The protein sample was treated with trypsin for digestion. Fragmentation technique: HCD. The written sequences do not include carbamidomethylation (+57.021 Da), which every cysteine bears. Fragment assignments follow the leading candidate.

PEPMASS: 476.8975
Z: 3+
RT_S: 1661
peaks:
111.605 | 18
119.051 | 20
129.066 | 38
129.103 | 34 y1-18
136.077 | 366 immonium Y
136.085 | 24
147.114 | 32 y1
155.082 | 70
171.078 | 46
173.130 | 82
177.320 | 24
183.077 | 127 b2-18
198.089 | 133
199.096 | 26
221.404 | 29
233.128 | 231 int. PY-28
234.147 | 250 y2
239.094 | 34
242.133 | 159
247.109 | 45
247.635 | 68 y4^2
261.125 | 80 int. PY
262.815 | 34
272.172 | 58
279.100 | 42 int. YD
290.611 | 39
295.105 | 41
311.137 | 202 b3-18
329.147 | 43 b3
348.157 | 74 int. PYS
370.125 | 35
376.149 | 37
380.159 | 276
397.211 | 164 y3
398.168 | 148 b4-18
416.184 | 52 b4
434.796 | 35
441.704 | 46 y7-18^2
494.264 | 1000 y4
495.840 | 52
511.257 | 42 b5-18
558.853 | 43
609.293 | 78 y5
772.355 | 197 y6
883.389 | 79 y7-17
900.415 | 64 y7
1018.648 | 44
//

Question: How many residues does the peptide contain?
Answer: 12 residues long.

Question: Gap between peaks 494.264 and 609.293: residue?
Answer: The spacing comes out at 115.029. That corresponds to aspartate (D), residue mass 115.027.

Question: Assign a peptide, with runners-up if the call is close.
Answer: EAQSIQYDPYSK 0.99

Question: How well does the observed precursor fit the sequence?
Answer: Error in ppm: +9.6 (calculated m/z 476.8929).